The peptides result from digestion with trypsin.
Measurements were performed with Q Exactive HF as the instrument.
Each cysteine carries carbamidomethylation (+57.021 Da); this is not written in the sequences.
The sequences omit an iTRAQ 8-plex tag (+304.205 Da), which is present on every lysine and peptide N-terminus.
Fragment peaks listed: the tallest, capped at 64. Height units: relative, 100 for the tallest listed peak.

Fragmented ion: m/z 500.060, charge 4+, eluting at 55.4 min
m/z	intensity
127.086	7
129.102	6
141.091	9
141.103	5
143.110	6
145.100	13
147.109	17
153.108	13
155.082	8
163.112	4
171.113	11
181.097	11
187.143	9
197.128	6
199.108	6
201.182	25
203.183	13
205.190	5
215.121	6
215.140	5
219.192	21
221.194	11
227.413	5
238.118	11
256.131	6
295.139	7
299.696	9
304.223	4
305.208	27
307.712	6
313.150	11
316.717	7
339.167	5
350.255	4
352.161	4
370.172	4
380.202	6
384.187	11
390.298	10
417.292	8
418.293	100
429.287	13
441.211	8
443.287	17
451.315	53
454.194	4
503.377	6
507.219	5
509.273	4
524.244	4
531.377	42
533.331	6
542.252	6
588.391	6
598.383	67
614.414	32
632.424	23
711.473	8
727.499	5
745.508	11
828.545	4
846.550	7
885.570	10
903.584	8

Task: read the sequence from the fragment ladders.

Precursor neutral mass is 1996.211 Da (m/z 500.060, charge state 4+).

Starting from water plus a proton (19.018), the y series reads from the C-terminus:
y1 451.315: +432.297 = K(+304.21)
y2 598.383: +147.068 = F
y3 711.473: +113.090 = L/I
MH+ exceeds the last y ion by 1285.75, corresponding to a stretch that the mass alone does not identify

b ladder, starting at 1.007 for a proton, read from the N-terminus:
b1 418.293: +417.286 = L/I with the terminal +304.21
b2 531.377: +113.084 = L/I
b3 632.424: +101.047 = T
b4 745.508: +113.084 = L/I
b5 846.550: +101.042 = T
b6 903.584: +57.034 = G

From b 903.584, y 711.473 and the neutral mass: 383.17 = a stretch that the mass alone does not identify

That gives LLTLTG[383.17 Da]LFK; these steps do not settle the rest. Mass does not tell L from I, so L stands for either.

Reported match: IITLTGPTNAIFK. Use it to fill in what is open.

- PTNA: calculated 383.180, observed 383.17
Peptide mass: 1996.218 Da (calculated).

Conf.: 0.99
Matched peaks: 127.086 [internal-GP-CO] | 155.082 [internal-GP] | 171.113 [internal-PT-CO] | 181.097 [internal-PT-H2O] | 199.108 [internal-PT] | 295.139 [internal-PTN-H2O] | 299.696 [y2 2+] | 305.208 [tag ion] | 313.150 [internal-PTN] | 370.172 [internal-GPTN] | 384.187 [internal-PTNA] | 390.298 [a1] | 418.293 [b1] | 451.315 [y1] | 503.377 [a2] | 531.377 [b2] | 598.383 [y2] | 614.414 [b3-H2O] | 632.424 [b3] | 711.473 [y3] | 727.499 [b4-H2O] | 745.508 [b4] | 828.545 [b5-H2O] | 846.550 [b5] | 885.570 [b6-H2O] | 903.584 [b6]